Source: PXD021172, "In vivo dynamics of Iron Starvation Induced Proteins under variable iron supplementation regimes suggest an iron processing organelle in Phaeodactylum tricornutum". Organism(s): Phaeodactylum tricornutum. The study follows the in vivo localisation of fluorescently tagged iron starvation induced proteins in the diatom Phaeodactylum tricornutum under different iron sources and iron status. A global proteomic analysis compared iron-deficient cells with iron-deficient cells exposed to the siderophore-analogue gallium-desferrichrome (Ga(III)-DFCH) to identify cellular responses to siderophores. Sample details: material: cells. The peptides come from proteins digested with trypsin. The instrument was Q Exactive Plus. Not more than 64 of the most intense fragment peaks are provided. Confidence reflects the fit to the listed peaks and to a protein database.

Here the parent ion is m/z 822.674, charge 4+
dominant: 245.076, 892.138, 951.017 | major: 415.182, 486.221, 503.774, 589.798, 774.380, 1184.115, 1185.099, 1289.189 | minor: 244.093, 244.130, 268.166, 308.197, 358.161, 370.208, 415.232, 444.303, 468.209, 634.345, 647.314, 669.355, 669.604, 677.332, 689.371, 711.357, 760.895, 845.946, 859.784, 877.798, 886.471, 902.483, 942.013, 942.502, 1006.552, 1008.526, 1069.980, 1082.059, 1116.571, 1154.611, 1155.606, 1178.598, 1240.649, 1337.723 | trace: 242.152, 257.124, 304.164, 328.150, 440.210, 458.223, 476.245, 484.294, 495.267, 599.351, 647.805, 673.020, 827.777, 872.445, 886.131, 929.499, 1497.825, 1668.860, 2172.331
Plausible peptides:
1. DELGAQPPLGFFDPLGLVKDGDQATFDRLR	secure
PTMs: none
Molecular formula: C148H227N39O46
Theoretical neutral mass: 3286.6622 Da
Matched intensity: 79%
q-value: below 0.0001
Protein: Protein fucoxanthin chlorophyll a/c protein (PTTT1_LOCUS50574, A0A8J9X892)
Position in protein: 36-65
Neutral mass: 3286.667 Da
Residues whose order the peaks leave open: D1-E2, G16-L17, G21-D22, Q23-D27, R28-R30
Peak identities: y3 at 444.303 | y8 at 1006.552 | y8^2 at 503.774 | y10 at 1178.598 | y10^2 at 589.798 | y11^2 at 647.314 | y12^2 at 711.357 | y13^2 at 760.895 | y15^2 at 845.946 | y16^2 at 902.483 | y17^2 at 951.017 | y17^3 at 634.345 | y18^2 at 1008.526 | y19^2 at 1082.059 | y20^2 at 1155.606 | y21^2 at 1184.115 | y22^2 at 1240.649 | y23^2 at 1289.189 | y23^3 at 859.784 | y24^3 at 892.138 | b2 at 245.076 | b3 at 358.161 | b4 at 415.182 | b5 at 486.221 | y5-NH3 at 689.371 | y8-NH3^2 at 495.267 | y17-H2O^2 at 942.013 | y17-NH3^2 at 942.502 | b5-H2O at 468.209 | a5 at 458.223 | int. LGA at 242.152 | int. DQ at 244.093 | int. KD at 244.130 | int. GAQ at 257.124 | int. PLG at 268.166 | int. PPL at 308.197 | int. LGAQ at 370.208 | int. PLGF at 415.232 | int. PLGFFD at 677.332